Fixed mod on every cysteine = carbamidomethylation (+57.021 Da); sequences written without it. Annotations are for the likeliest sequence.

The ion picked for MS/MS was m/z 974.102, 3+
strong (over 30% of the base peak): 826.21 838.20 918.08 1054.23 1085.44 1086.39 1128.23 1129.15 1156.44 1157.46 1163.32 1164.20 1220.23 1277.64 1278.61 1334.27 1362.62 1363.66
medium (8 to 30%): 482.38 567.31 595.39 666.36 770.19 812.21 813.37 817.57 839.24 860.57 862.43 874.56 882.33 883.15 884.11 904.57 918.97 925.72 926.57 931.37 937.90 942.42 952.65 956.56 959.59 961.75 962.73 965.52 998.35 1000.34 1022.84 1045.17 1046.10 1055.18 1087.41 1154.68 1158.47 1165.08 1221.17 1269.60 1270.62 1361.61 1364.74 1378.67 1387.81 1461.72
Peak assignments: 482.38 -> b5, 567.31 -> a6, 595.39 -> b6, 666.36 -> b7, 813.37 -> b8, 817.57 -> b15-H2O 2+, 826.21 -> b15 2+, 838.20 -> y7, 839.24 -> y7 isotope, 883.15 -> b16 2+, 925.72 -> y16 2+, 998.35 -> y8, 1054.23 -> y18 2+, 1085.44 -> y9, 1128.23 -> y19 2+, 1156.44 -> y10, 1157.46 -> y10 isotope, 1163.32 -> y20 2+, 1220.23 -> y21 2+, 1269.60 -> y11, 1270.62 -> y11 isotope, 1277.64 -> y22 2+, 1334.27 -> y23 2+, 1378.67 -> b25-H2O 2+, 1387.81 -> b25 2+
Best candidate: GPVLDIAFCPHN(+0.98)DDVIASCSEDCTVK (0.80) or none of these (0.20)
Precursor neutral mass: 2919.284 Da

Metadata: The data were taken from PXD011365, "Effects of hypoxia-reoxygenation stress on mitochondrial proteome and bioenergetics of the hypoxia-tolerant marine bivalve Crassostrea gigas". Taxon: Magallana gigas. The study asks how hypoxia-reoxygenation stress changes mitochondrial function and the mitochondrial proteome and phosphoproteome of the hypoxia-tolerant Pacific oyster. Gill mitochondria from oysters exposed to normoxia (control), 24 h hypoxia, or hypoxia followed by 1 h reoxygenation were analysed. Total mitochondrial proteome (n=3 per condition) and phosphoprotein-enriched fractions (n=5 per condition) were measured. Experimental condition: material: gill mitochondria; extract: phosphoprotein-enriched mitochondrial proteins. enzyme=trypsin. Fragments were measured at unit resolution, so match them within 0.5 m/z.